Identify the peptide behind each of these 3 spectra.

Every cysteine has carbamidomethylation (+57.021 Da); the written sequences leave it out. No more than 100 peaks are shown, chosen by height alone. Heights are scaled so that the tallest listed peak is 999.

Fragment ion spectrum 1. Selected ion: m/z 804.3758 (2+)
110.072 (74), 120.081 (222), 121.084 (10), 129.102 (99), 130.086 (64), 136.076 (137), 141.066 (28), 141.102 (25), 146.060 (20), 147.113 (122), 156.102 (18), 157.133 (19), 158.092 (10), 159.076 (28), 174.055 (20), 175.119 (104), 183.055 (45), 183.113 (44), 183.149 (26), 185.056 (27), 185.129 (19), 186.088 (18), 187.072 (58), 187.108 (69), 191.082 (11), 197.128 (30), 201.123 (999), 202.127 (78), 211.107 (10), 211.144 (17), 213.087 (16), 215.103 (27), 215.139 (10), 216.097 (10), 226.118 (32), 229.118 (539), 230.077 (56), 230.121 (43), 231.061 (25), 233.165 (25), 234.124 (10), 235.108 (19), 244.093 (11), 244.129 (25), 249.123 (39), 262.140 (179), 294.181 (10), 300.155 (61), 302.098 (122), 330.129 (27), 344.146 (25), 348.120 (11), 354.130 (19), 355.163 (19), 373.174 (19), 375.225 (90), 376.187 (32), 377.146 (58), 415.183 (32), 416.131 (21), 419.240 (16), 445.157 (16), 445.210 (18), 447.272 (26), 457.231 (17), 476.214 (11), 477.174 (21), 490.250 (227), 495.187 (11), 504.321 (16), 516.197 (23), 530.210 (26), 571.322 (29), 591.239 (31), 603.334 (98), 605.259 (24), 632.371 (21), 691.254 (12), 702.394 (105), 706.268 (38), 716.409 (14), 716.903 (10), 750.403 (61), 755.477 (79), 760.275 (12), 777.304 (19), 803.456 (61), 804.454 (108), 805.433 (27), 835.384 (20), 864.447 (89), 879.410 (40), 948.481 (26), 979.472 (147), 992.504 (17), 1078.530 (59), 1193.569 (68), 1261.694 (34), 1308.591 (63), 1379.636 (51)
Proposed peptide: DLADDVDNFIDLDK
Match probability: 99%
Bond coverage: 12 of 13 | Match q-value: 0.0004 | Observed mass: 1606.737 Da
Ion assignments:
- 147.11: y1
- 262.14: y2
- 375.23: y3
- 490.25: y4
- 603.33: y5
- 750.40: y6
- 864.45: y7
- 979.47: y8
- 1193.57: y10
- 1308.59: y11
- 1379.64: y12
- 229.12: b2
- 300.16: b3
- 415.18: b4
- 530.21: b5
- 129.10: y1-H2O
- 130.09: y1-NH3
- 244.13: y2-H2O
- 211.11: b2-H2O
- 201.12: a2
- 157.13: internal LA-CO
- 159.08: internal AD-CO
- 185.13: internal LA
- 187.07: internal AD
- 187.11: internal DV-CO
- 215.10: internal DV
- 230.08: internal DN
- 231.06: internal DD
- 302.10: internal ADD
- 330.13: internal DDV
- 344.15: internal DLD
- 376.19: internal FID
- 377.15: internal DNF
- 445.16: internal DDVD
- 457.23: internal IDLD
- 476.21: internal VDNF
- 120.08: imm F
- 121.08: imm F isotope
- 202.13: a2 isotope
- 230.12: b2 isotope

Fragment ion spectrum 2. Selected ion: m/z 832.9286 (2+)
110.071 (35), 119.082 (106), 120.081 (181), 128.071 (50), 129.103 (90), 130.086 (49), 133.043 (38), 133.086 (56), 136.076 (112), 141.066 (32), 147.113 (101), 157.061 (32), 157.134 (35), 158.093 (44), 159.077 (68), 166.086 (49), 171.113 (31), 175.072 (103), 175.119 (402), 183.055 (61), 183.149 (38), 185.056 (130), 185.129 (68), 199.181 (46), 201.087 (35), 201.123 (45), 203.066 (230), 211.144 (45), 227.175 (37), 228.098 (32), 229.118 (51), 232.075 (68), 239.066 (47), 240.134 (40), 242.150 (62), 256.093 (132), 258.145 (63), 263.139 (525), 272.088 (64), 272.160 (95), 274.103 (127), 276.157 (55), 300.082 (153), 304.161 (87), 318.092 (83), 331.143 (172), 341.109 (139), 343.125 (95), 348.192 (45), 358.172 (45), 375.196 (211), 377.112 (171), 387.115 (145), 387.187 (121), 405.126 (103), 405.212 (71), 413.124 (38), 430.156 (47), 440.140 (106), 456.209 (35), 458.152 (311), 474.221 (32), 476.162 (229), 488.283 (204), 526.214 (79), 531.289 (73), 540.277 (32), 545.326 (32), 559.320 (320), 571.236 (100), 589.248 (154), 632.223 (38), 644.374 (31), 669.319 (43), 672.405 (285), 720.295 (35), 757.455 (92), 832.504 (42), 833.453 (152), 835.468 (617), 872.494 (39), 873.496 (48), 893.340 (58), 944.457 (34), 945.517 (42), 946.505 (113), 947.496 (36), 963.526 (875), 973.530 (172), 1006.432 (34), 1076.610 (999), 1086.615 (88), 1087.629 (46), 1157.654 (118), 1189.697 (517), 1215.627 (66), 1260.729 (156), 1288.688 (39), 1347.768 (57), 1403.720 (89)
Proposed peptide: DSDSALLQYLALAER
Match probability: 99%
Bond coverage: 13 of 14 | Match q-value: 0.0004 | Observed mass: 1663.843 Da
Ion assignments:
- 175.12: y1
- 304.16: y2
- 375.20: y3
- 488.28: y4
- 559.32: y5
- 672.41: y6
- 835.47: y7
- 963.53: y8
- 1076.61: y9
- 1189.70: y10
- 1260.73: y11
- 1347.77: y12
- 203.07: b2
- 318.09: b3
- 405.13: b4
- 476.16: b5
- 589.25: b6
- 158.09: y1-NH3
- 358.17: y3-NH3
- 945.52: y8-H2O
- 946.51: y8-NH3
- 185.06: b2-H2O
- 300.08: b3-H2O
- 387.12: b4-H2O
- 458.15: b5-H2O
- 571.24: b6-H2O
- 175.07: a2
- 141.07: internal SA-H2O
- 157.13: internal AL-CO
- 159.08: internal SA
- 185.13: internal AL
- 199.18: internal LL-CO
- 201.09: internal AE
- 227.18: internal LL
- 242.15: internal LQ
- 256.09: internal DSA-H2O
- 272.16: internal SAL
- 274.10: internal DSA
- 348.19: internal YLA
- 387.19: internal DSAL
- 405.21: internal LQY
- 136.08: imm Y

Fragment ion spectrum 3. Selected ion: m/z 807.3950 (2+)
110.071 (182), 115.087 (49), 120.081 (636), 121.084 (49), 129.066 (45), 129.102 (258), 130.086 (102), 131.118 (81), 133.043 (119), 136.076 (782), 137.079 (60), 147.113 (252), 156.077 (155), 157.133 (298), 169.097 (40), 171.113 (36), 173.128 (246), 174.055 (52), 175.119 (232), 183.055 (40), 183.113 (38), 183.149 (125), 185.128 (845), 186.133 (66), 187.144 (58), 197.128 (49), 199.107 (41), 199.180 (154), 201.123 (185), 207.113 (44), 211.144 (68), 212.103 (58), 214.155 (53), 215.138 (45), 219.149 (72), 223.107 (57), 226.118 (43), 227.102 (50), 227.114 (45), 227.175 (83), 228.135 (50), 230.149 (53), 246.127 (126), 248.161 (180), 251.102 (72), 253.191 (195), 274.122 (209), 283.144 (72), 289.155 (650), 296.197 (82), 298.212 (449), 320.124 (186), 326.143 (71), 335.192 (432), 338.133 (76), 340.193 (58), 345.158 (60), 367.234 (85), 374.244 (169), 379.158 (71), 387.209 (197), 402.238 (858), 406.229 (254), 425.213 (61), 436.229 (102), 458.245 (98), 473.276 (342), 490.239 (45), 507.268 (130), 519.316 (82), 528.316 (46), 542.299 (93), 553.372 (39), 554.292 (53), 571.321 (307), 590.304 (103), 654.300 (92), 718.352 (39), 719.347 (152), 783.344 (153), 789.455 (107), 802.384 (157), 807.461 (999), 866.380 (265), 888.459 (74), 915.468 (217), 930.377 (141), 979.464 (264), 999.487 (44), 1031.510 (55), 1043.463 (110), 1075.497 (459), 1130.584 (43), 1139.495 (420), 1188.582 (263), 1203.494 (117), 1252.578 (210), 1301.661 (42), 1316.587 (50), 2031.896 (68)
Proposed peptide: IAILCLM[+15.9949]EM[+15.9949]AFNR
Match probability: 99%
Bond coverage: 10 of 12 | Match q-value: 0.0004 | Observed mass: 1612.775 Da
Ion assignments:
- 175.12: y1
- 436.23: y3
- 507.27: y4
- 654.30: y5
- 783.34: y6
- 930.38: y7
- 1043.46: y8
- 1203.49: y9
- 1316.59: y10
- 185.13: b2
- 298.21: b3
- 571.32: b5
- 490.24: y4-NH3
- 590.30: y5-CH4SO
- 719.35: y6-CH4SO
- 866.38: y7-CH4SO
- 979.46: y8-CH4SO
- 1139.50: y9-CH4SO
- 1252.58: y10-CH4SO
- 157.13: a2
- 387.21: internal ILC
- 458.25: internal AILC
- 120.08: imm F
- 133.04: imm C(cam)
- 121.08: imm F isotope
- 186.13: b2 isotope

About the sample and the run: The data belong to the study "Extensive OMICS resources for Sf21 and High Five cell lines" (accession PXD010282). Species listed for the study: Spodoptera frugiperda and Trichoplusia ni. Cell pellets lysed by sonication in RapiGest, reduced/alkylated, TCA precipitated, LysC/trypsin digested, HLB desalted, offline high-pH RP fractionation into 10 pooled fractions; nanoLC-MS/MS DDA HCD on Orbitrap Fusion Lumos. The protease here was trypsin. The software merged each recognised isotope cluster into one peak at charge 1.